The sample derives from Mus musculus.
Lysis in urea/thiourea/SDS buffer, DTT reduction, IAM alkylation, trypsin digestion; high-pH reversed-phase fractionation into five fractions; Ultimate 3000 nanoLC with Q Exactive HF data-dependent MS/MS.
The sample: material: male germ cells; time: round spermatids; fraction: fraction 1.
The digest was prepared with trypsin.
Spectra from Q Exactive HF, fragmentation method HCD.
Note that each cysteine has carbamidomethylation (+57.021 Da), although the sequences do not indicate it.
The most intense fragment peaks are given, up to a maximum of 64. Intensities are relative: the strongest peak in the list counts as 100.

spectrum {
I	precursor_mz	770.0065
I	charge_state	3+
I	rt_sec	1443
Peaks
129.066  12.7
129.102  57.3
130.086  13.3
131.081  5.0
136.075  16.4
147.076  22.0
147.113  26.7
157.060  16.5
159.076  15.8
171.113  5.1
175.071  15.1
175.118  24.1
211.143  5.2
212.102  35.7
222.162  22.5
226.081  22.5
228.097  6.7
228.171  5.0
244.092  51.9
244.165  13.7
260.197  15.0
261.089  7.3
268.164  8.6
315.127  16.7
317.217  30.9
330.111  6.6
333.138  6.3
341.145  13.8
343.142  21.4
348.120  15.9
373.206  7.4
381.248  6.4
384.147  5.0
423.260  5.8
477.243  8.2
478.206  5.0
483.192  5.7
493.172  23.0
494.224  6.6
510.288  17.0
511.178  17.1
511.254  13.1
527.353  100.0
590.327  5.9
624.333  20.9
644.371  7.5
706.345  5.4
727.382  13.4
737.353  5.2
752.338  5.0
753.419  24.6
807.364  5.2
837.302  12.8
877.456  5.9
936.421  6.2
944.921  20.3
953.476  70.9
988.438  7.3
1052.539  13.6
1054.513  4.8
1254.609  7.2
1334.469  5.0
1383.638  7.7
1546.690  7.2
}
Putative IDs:
1. SSSASPNMYESDVPEHNSNKK (near certain, 99%)
Mods: none | Formula: C94H146N28O38S | Precursor error: -4.2 ppm | Bonds covered: 11 of 20 | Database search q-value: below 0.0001 | Measured neutral mass: 2306.998 Da | Order not fixed by the main ion series: S3-A4, P6-M8, S11-D12, P14-E15, N17-K20
Assigned peaks:
129.102: y1-18
130.086: y1-17
136.075: immonium Y
147.076: a2
147.113: y1
157.060: b2-18
175.071: b2
244.092: b3-18
315.127: b4-18
333.138: b4
343.142: PNM internal
477.243: y8(2+)
478.206: PEHN internal
590.327: y5
727.382: y6
936.421: y16-17(2+)
944.921: y16(2+)
953.476: y8
988.438: y17(2+)
1052.539: y9
1254.609: y11
1383.638: y12
1546.690: y13